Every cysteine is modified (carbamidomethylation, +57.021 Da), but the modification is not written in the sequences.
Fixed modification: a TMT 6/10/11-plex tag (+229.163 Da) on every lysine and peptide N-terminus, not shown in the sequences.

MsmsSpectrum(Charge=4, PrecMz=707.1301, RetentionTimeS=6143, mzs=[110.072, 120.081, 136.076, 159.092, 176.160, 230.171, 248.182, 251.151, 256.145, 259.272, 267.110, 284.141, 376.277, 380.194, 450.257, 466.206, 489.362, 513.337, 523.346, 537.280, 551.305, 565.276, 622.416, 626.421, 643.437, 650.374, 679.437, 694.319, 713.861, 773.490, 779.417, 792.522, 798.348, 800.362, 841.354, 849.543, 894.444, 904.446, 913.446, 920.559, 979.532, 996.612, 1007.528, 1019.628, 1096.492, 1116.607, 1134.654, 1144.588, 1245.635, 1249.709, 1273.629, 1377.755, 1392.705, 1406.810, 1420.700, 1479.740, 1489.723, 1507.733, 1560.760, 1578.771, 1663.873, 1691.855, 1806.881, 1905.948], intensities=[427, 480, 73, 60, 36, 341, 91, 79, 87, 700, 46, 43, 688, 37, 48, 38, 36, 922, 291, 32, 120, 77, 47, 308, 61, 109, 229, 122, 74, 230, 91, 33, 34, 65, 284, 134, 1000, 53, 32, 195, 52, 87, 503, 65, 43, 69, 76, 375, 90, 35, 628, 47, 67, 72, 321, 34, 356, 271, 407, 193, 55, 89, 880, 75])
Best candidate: GYTVEDLHEFSAIDVFFLHK - 99%
Mods: only the fixed ones | Formula: C128[13C]8H199N27[15N]2O36 | Calculated mass: 2824.4842 Da | Share of listed intensity explained: 76% | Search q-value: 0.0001 | Species: Bacillus subtilis | Observed mass: 2824.491 Da | Residues the ladder does not order: G1-Y2
Annotation:
imm. H: 110.072
imm. F: 120.081
imm. Y: 136.076
cleaved tag: 230.171
internal LH: 251.151
internal HE: 267.110
y1+: 376.277
internal LHE: 380.194
b2+: 450.257
y2+: 513.337
b3+: 551.305
y3+: 626.421
b4+: 650.374
y4+: 773.490
b5+: 779.417
b6+: 894.444
y5+: 920.559
a7+: 979.532
b7+: 1007.528
y6+: 1019.628
y7+: 1134.654
b8+: 1144.588
a9+: 1245.635
b9+: 1273.629
a10+: 1392.705
b10+: 1420.700
a11+: 1479.740
b11-H2O+: 1489.723
b11+: 1507.733
b12-H2O+: 1560.760
b12+: 1578.771
b13+: 1691.855
b14+: 1806.881
b15+: 1905.948

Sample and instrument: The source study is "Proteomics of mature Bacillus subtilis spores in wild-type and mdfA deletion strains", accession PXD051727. Sample source (organism): Bacillus subtilis PY79. Conditions of this sample: strain: PY79; material: mature spores; extract: high pH reversed-phase peptide fraction; fraction: 5. Digestion enzyme: trypsin. MS instrument: Orbitrap Fusion.